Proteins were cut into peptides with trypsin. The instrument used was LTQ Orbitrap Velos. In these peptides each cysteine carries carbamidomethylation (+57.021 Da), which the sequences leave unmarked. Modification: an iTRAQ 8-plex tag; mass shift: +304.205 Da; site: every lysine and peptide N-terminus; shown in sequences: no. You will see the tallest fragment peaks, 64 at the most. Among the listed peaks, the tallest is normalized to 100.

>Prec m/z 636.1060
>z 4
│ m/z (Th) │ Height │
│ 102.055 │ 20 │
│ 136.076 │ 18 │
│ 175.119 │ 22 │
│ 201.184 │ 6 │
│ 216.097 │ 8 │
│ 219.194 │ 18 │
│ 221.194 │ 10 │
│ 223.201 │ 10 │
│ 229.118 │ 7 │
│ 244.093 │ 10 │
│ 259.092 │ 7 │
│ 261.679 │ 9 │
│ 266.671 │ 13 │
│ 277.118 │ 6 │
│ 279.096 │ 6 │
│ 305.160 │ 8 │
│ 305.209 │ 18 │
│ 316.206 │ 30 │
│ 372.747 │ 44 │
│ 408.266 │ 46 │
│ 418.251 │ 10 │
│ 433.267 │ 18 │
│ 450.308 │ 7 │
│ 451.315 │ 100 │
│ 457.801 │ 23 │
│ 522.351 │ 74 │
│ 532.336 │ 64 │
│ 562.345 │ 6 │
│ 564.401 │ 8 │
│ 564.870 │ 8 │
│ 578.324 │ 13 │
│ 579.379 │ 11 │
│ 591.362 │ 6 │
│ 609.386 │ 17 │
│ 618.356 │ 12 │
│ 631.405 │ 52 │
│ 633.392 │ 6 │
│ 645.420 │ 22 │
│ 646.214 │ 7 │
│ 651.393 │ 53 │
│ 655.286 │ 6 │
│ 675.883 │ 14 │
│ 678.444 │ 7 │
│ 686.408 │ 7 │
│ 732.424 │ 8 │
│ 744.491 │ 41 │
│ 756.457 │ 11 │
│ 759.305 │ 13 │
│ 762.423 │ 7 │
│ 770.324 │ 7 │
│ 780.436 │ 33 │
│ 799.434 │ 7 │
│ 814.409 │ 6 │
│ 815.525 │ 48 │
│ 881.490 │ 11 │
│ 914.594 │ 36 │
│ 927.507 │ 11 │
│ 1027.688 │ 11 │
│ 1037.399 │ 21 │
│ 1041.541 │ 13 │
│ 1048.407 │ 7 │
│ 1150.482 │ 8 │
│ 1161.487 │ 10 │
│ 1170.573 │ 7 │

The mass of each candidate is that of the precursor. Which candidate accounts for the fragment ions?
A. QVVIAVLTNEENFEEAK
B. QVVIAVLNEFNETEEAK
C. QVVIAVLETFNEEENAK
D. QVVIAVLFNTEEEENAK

Answer A: QVVIAVLTNEENFEEAK. Match counts for b and y ions: 16 for A, 14 for B, 11 for C and 11 for D.

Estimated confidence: secure
Marked peaks: 102.055 [immonium E], 216.097 [int(TN)], 244.093 [int(NE)], 259.092 [int(EE)], 261.679 [y(2)^2+], 277.118 [int(FE)], 305.209 [cleaved tag], 433.267 [b(1)], 451.315 [y(1)], 522.351 [y(2)], 532.336 [b(2)], 631.405 [b(3)], 633.392 [y(3)-H2O], 651.393 [y(3)], 744.491 [b(4)], 762.423 [y(4)-H2O], 780.436 [y(4)], 814.409 [y(11)^2+], 815.525 [b(5)], 914.594 [b(6)], 927.507 [y(5)], 1027.688 [b(7)], 1041.541 [y(6)], 1170.573 [y(7)]